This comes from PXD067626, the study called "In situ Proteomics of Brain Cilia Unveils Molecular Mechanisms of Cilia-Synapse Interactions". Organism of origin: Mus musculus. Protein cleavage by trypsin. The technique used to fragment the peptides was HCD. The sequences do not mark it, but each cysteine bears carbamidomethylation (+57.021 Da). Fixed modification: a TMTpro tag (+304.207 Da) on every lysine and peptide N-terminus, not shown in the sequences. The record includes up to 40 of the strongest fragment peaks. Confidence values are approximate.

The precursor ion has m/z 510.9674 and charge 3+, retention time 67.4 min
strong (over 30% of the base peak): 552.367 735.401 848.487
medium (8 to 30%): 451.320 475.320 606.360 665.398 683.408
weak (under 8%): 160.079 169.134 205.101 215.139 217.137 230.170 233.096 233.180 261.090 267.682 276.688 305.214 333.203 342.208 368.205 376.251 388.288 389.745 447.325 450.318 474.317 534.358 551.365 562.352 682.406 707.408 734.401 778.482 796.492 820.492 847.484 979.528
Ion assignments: 205.101 -> int(MT-CO) | 233.096 -> int(MT) | 261.090 -> int(ME) | 267.682 -> y2-H2O^2+ | 276.688 -> y2^2+ | 305.214 -> tag ion | 333.203 -> y3-H2O^2+ | 342.208 -> y3^2+ | 376.251 -> b1 | 389.745 -> y4-H2O^2+ | 447.325 -> a2 | 451.320 -> y1 | 475.320 -> b2 | 534.358 -> y2-H2O | 552.367 -> y2 | 606.360 -> b3 | 665.398 -> y3-H2O | 683.408 -> y3 | 707.408 -> a4 | 735.401 -> b4 | 778.482 -> y4-H2O | 796.492 -> y4 | 820.492 -> a5 | 848.487 -> b5 | 979.528 -> b6
Proposed peptides:
1. AVMEIMTK - 0.99
Modified residues: only the fixed ones
Chemical formula: C55[13C]14H121N11[15N]4O18S2
Theoretical neutral mass: 1529.8807 Da
Share of listed intensity explained: 92%
Cleavages seen: 7 of 7
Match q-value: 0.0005
Protein: Endophilin-A1 (Sh3gl2, Q62420)
Position in protein: 46-53
Precursor neutral mass: 1529.880 Da
Stretches of unproven order: none